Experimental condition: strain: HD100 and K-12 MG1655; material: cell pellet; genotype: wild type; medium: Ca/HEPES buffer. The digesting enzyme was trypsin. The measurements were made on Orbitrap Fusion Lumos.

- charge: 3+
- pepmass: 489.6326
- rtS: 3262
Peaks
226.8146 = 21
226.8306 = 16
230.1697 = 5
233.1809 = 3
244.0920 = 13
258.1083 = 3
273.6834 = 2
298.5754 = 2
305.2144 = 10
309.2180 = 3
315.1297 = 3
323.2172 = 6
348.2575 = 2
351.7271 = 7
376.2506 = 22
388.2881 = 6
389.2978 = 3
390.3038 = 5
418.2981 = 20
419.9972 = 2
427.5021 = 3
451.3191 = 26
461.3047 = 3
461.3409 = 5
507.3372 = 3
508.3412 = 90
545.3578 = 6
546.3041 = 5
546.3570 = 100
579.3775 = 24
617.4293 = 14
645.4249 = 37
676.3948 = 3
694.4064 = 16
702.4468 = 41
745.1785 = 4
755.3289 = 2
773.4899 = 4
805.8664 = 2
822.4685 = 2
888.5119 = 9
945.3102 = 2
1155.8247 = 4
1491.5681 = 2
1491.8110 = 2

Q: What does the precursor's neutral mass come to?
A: 1465.876 Da, the result of (m/z minus 1.00728) times 3.

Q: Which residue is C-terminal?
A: Lysine, K.

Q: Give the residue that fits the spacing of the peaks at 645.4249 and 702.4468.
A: Peak-to-peak difference 57.0219; matches glycine (G), residue mass 57.0215.

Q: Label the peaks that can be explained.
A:
y1 451.3191
y2 508.3412
y3 579.3775
y4 694.4064
y6 822.4685
b1 418.2981
b3 546.3570
b4 645.4249
b5 702.4468
b6 773.4899
b7 888.5119
y4-H2O 676.3948
a1 390.3038
a2 461.3409
a4 617.4293
int. GAD 244.0920
int. ADA 258.1083
int. GADA 315.1297
whole tag 305.2144

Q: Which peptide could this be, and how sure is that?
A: [+304.2071]-LAGVGADAGK[+304.2071] [almost certain, 99%]

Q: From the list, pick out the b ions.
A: b1, b3, b4, b5, b6 and b7.

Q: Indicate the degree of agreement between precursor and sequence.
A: Theoretical m/z 489.6323; mass error +0.7 ppm.

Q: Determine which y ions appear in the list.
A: y1, y2, y3, y4 and y6.